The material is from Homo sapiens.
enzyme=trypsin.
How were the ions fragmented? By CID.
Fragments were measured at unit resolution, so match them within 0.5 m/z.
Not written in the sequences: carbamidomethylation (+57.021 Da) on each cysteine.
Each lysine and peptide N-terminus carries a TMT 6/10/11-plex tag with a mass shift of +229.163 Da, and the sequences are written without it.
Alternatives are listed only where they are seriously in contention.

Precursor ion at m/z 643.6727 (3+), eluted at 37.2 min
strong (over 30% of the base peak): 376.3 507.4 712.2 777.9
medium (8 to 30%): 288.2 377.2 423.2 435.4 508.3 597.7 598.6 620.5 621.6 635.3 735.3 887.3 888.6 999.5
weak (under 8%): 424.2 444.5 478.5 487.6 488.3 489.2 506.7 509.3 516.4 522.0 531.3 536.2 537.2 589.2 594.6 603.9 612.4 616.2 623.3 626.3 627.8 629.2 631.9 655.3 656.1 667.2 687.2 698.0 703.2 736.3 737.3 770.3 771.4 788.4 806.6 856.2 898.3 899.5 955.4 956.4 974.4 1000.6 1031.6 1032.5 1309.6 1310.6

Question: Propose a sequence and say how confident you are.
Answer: SPDSATVSGYDIMK (secure, 99%)

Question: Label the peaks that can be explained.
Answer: {"y1": 376.3, "y1 isotope": 377.2, "b7-H2O 2+": 435.4, "y2": 507.4, "y2 isotope": 508.3, "b9 2+": 516.4, "y7 2+": 522.0, "b10 2+": 597.7, "b4": 616.2, "y3": 620.5, "b11 2+": 655.3, "b5": 687.2, "b12 2+": 712.2, "y4": 735.3, "y4 isotope": 736.3, "b6-H2O": 770.3, "b13 2+": 777.9, "b6": 788.4, "b7": 887.3, "y5": 898.3, "y6": 955.4, "b8": 974.4, "b9": 1031.6, "b9 isotope": 1032.5, "b11": 1309.6}

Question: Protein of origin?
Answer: Myosin phosphatase Rho-interacting protein (MPRIP, Q6WCQ1), residues 977 to 990.

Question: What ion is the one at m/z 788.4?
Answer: m/z: 788.4 | Ion: b6 | Description: the first 6 residues (SPDSAT), charge 1+

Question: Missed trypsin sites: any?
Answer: Missed cleavages: none.

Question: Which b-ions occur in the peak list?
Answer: b4, b5, b6, b7, b8, b9, b10, b11, b12 and b13.